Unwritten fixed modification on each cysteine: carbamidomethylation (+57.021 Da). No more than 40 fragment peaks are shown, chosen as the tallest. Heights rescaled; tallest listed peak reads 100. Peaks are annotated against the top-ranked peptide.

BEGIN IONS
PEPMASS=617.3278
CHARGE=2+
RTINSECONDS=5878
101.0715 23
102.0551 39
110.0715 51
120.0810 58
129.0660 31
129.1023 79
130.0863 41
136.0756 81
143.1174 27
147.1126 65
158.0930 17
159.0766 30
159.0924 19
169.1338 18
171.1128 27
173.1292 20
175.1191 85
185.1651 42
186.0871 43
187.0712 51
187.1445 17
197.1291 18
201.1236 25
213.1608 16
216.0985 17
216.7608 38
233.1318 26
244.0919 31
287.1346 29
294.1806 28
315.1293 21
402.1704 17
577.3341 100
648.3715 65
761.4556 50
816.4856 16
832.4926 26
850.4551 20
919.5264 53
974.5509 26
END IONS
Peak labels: 577.33: y5, 129.10: y1-H2O, 147.11: y1, 648.37: y6, 120.08: imm. F, 919.53: y9, 187.07: internal GE, 761.46: y7, 186.09: b3, 130.09: y1-NH3, 102.06: imm. E, 244.09: internal GGE, 129.07: b2, 159.08: internal SA, 287.13: a4, 294.18: y2, 832.49: y8, 101.07: a2, 315.13: b4, 158.09: a3
First choice: AGGESALAPSVFK - secure
Chemical formula: C55H88N14O18 | Theoretical neutral mass: 1232.6401 Da | Explained intensity: 59% | Backbone bonds with an ion: 9 of 12 | Source protein: Microtubule-associated protein 2 (MAP2, P11137) | Location: 1509-1521 | Taxon: Homo sapiens | Termini: one end was not made by the enzyme | Order taken from the database: A1-G2, P9-V11

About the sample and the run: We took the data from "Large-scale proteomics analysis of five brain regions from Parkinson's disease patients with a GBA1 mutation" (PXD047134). The sample originates from Homo sapiens. Enzymatic digestion was performed using trypsin. Setup: Q Exactive HF, HCD.